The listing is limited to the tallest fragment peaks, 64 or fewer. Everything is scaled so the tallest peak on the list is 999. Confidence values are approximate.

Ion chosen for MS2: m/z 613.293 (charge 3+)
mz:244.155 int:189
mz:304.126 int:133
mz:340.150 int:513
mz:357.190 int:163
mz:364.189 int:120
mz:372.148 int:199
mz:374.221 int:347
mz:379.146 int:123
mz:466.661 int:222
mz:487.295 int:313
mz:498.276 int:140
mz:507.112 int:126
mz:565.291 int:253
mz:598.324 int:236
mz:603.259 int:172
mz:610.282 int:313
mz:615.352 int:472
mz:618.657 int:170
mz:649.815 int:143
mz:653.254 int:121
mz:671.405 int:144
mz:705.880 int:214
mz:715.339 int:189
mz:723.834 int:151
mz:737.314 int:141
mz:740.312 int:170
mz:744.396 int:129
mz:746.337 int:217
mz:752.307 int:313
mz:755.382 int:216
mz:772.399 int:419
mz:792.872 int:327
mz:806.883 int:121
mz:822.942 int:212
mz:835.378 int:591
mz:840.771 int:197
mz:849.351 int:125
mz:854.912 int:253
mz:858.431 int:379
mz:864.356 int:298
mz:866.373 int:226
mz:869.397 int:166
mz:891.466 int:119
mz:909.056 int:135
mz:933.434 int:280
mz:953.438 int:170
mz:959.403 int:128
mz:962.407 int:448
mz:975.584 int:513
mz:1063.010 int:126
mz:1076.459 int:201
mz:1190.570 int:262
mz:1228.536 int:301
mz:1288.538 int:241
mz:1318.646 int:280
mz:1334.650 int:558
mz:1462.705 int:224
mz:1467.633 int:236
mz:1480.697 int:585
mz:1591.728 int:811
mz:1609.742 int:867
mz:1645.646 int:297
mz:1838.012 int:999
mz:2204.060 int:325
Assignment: EVEEQHEVNEQLQAR
Reliability: firm
Molecular formula: C75H120N24O30
Matched intensity: 41%
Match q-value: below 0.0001
Explained peaks: 487.295 is y_4+; 244.155 is y_4++; 615.352 is y_5+; 744.396 is y_6+; 858.431 is y_7+; 1480.697 is y_12+; 1609.742 is y_13+; 854.912 is y_14++; 752.307 is b_6+; 357.190 is y_3-NH3+; 598.324 is y_5-NH3+; 364.189 is y_6-NH3++; 1334.650 is y_11-NH3+; 1462.705 is y_12-H2O+; 1591.728 is y_13-H2O+; 340.150 is b_3-H2O+; 962.407 is b_8-H2O+; 1076.459 is b_9-H2O+; 603.259 is b_10-H2O++; 723.834 is b_12-H2O++; 372.148 is internal NEQ

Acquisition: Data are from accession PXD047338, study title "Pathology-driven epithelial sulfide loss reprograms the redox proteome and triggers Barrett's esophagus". This sample is of Homo sapiens origin. Sample conditions: material: esophageal biopsy. Proteins were subjected to digestion with trypsin. The instrument used was timsTOF Pro 2.